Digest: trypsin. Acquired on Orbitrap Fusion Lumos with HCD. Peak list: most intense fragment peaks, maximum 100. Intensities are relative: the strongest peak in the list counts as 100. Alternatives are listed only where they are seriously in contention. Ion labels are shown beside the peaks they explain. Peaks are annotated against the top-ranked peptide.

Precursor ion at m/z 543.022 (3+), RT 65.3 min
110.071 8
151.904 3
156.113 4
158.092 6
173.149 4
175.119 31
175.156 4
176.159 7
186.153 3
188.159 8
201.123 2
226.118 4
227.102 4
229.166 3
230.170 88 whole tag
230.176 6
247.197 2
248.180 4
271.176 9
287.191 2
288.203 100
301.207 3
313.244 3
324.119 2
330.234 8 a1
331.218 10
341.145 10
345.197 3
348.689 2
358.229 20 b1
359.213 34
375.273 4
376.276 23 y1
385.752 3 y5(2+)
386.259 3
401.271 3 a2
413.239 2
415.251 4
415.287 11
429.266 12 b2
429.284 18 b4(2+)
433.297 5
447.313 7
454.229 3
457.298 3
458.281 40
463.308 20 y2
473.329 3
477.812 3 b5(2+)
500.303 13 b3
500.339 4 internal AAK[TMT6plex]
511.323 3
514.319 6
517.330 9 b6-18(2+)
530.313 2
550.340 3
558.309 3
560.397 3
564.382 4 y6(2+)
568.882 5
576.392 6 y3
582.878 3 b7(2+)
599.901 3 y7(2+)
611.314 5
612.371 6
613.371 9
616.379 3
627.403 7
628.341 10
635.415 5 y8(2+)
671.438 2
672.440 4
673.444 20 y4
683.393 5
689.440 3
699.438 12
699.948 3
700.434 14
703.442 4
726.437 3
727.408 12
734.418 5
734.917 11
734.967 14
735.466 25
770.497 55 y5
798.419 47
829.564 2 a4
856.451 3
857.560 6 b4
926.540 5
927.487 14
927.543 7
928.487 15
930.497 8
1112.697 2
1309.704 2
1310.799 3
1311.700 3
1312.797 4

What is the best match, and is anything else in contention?
[TMT6plex]-QAAK[TMT6plex]PPISK[TMT6plex] (near certain)

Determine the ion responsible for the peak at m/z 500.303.
What appears at m/z 500.303 is b3, namely the first 3 residues (QAA), charge 1+.